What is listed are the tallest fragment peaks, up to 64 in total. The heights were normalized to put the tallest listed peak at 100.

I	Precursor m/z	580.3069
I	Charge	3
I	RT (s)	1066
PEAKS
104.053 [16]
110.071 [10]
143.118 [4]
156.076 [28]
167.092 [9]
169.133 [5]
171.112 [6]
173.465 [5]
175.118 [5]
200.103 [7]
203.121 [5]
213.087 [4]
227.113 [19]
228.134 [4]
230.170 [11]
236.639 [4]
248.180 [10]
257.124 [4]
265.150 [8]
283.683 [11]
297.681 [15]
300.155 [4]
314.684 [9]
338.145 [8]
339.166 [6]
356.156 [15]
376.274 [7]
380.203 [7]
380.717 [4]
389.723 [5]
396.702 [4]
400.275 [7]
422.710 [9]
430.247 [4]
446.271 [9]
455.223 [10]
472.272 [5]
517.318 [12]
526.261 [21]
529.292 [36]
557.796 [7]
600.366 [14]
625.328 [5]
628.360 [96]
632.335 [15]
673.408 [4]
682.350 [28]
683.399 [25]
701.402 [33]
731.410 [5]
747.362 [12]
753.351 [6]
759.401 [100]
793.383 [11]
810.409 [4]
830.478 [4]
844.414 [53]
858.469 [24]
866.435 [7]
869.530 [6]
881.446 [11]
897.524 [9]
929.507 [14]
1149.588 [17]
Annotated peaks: 156.08 [y1 +H], 227.11 [y2 +A], 356.16 [y3 +E], 455.22 [y4 +V], 526.26 [y5 +A], 625.33 [y6 +V], 682.35 [y7 +G], 810.41 [y8 +Q], 881.45 [y9 +A], 472.27 [b2 +[TMT6plex]-NQ], 529.29 [b3 +G], 628.36 [b4 +V], 759.40 [b5 +M], 858.47 [b6 +V], 929.51 [b7 +A], 338.15 [y3-H2O], 793.38 [y8-NH3], 396.70 [y8-H2O(2+)], 600.37 [a4], 731.41 [a5], 830.48 [a6], 143.12 [internal-VA-CO], 171.11 [internal-VA], 200.10 [internal-AQ], 228.13 [internal-GVA], 257.12 [internal-AQG], 300.16 [internal-AVE], 104.05 [Imm-M], 110.07 [Imm-H], 230.17 [whole tag]
Matches:
* [TMT6plex]-NQGVMVAQGVAVEAH [0.99]
Calculated monoisotopic mass: 1737.9035 Da
Error: -2.7 ppm
Share of listed intensity explained: 60%
Measured neutral mass: 1737.899 Da
Residues whose order the peaks leave open: N1-Q2

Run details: The sample was taken from Thermochaetoides thermophila. Conditions of this sample: strain: CGMCC 3.17990; material: mycelium; medium: CCM medium; time: 3 days growth; temperature: 30, 50 and 55 °C mixed in one TMT set; fraction: 13. Cleavage enzyme: trypsin. The measurements used Q Exactive Plus as the mass spectrometer and HCD for fragmentation.